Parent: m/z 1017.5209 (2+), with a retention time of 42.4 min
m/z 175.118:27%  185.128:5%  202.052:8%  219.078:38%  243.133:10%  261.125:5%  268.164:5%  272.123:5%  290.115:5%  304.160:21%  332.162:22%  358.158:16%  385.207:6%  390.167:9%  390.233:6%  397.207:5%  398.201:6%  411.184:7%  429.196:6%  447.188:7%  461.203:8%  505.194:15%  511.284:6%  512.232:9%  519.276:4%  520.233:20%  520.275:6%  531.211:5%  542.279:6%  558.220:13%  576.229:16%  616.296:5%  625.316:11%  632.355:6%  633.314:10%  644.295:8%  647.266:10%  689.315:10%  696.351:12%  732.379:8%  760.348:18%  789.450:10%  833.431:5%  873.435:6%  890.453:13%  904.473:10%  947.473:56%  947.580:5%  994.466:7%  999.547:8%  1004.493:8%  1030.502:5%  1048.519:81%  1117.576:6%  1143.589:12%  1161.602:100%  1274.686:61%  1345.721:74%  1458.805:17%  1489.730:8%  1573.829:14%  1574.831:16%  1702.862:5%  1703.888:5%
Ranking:
#1 AM(ox)LEDIAILTGGTVISEER: very strong
Molecular formula: C86H148N22O32S | Precursor mass error: -3.8 ppm | Backbone bonds with an ion: 16 of 18 | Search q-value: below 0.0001 | Protein's organism: Flavobacterium johnsoniae
Fragment assignments: 175.118 -> y1, 185.128 -> int IA, 219.078 -> b2, 243.133 -> int LE, 261.125 -> int M(ox)L, 268.164 -> b3-CH4SO, 304.160 -> y2, 332.162 -> b3, 358.158 -> int LED, 390.167 -> int M(ox)LE, 397.207 -> b4-CH4SO, 429.196 -> int EDIA, 461.203 -> b4, 505.194 -> int M(ox)LED, 512.232 -> b5-CH4SO, 520.233 -> y4, 558.220 -> b5-H2O, 576.229 -> b5, 625.316 -> b6-CH4SO, 633.314 -> y5, 689.315 -> b6, 696.351 -> b7-CH4SO, 732.379 -> y6, 760.348 -> b7, 833.431 -> y7, 873.435 -> b8, 890.453 -> y8, 947.473 -> y9, 1030.502 -> y10-H2O, 1048.519 -> y10, 1143.589 -> y11-H2O, 1161.602 -> y11, 1274.686 -> y12, 1345.721 -> y13, 1458.805 -> y14, 1573.829 -> y15, 1574.831 -> y15 M+1, 1702.862 -> y16

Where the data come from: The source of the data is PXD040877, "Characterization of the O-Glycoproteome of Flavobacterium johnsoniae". The biological source of the sample is Flavobacterium johnsoniae UW101. Recorded for this sample: strain: UW101; material: soluble fraction; extract: SDS-PAGE gel bands, trypsin digest. Digestion: trypsin. Measured on Orbitrap Fusion Lumos.